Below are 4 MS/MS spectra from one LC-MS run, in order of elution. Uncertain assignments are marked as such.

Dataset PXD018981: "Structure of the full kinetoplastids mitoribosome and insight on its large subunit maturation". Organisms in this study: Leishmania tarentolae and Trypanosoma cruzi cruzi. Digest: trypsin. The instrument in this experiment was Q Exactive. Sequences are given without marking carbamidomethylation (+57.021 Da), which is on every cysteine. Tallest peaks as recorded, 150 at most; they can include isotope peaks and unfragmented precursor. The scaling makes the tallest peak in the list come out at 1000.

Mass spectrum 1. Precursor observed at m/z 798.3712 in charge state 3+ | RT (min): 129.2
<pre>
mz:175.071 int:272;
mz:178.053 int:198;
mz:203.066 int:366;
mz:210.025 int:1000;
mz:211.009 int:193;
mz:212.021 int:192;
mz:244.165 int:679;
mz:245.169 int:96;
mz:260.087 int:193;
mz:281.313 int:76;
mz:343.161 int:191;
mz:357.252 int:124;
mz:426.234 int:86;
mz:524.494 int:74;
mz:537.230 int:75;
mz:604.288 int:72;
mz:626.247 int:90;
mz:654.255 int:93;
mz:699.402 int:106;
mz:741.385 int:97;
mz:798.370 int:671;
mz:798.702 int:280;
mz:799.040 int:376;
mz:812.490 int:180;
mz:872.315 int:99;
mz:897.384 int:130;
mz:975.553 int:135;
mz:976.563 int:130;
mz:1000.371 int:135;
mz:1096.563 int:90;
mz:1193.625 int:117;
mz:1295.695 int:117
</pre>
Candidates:
1) SDGSTDN[Deamidated]GHQVTSMYLNDLLPK (0.85)
What each peak is:
175.071: a2
203.066: b2
244.165: y2
245.169: y2 M+1
260.087: b3
343.161: internal LND
357.252: y3
699.402: y6
798.370: precursor+++
798.702: precursor+++ M+1
799.040: precursor+++ M+2
812.490: y7
872.315: b9
975.553: y8
976.563: y8 M+1
1000.371: b10
1193.625: y10

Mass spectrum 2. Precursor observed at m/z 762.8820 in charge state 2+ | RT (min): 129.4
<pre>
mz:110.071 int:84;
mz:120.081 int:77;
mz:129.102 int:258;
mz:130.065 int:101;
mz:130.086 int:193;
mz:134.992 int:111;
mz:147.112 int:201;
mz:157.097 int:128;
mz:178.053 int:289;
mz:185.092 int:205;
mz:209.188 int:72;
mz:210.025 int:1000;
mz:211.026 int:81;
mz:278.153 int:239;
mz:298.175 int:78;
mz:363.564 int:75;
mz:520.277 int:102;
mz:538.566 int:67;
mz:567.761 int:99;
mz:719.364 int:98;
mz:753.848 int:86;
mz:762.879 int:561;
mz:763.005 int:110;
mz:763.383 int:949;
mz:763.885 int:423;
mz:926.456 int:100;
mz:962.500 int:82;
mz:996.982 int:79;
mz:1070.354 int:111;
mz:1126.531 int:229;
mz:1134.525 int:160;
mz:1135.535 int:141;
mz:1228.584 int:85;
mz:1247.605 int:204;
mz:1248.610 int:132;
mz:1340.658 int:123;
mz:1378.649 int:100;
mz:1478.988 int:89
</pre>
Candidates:
1) SPLTAEVLGDELMK with a sodium ion in place of a proton (+21.982 Da) (unlocalised) (0.90)
What each peak is:
129.102: y1-H2O
130.086: y1-NH3
147.112: y1
157.097: a2
185.092: b2
278.153: y2
298.175: b3
520.277: y4
719.364: y13++
762.879: precursor++
763.383: precursor++ M+1
763.885: precursor++ M+2
926.456: y8
1126.531: y10
1134.525: b11
1135.535: b11 M+1
1247.605: b12
1248.610: b12 M+1
1340.658: y12
1378.649: b13

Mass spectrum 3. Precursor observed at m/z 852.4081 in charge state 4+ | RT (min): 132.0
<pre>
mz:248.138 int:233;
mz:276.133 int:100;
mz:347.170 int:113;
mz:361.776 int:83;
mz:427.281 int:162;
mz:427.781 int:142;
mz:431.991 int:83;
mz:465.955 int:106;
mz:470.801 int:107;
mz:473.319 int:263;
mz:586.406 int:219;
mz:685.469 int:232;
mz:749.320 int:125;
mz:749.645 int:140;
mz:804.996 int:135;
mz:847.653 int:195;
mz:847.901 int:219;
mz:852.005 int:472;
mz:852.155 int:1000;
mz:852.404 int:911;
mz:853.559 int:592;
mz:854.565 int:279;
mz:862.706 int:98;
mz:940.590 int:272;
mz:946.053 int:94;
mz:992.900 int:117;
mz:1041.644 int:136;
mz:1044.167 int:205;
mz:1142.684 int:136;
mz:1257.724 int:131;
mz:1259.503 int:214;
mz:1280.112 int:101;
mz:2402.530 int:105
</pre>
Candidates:
1) QFAQEAMYMERYAEHDFDTTSPAVLAVKR via the M+2 peak (0.90)
What each peak is:
248.138: a2
276.133: b2
347.170: b3
427.281: y8++
427.781: y8++ M+1
470.801: y9++
473.319: y4
586.406: y5
685.469: y6
847.653: precursor-NH3++++
847.901: precursor-NH3++++ M+1
940.590: y9
1041.644: y10
1142.684: y11
1257.724: y12

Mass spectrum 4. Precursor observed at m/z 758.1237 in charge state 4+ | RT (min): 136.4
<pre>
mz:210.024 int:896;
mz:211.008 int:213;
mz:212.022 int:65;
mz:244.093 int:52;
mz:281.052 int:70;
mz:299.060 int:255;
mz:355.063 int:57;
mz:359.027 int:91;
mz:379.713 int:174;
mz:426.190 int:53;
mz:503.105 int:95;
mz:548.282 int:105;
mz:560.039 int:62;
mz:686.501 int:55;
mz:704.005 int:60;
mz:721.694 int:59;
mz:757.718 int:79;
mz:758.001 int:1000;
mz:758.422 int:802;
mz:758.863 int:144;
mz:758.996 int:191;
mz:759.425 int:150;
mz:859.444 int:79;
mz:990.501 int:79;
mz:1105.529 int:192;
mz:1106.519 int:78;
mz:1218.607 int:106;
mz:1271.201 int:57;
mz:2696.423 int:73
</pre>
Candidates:
1) LKASQNTCAMLTTFNEIDMTPLIEMR via the M+1 peak (0.60)
What each peak is:
379.713: y6++
548.282: y4
990.501: y8
1105.529: b10
1218.607: b11